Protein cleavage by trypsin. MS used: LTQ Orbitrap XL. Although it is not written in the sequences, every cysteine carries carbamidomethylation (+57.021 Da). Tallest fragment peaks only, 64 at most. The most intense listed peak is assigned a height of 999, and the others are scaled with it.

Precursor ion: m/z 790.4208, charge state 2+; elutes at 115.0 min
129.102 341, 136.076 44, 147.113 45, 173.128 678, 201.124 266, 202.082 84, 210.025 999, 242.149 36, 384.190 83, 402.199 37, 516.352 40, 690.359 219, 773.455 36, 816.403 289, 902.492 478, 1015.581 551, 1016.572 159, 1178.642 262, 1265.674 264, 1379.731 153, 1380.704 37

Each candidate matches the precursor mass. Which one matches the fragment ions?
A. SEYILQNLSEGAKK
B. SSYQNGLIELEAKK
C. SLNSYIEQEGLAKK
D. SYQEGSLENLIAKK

Choose C, SLNSYIEQEGLAKK.

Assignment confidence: almost certain, 99%
Fragment matches: 173.13 is a2, 1015.58 is y9, 902.49 is y8, 129.10 is y1-H2O, 201.12 is b2, 1265.67 is y11, 1178.64 is y10, 690.36 is y12^2, 1379.73 is y12, 202.08 is internal NS, 384.19 is b4-H2O, 147.11 is y1, 136.08 is imm Y, 516.35 is y5, 402.20 is b4, 773.46 is y7, 242.15 is internal GLA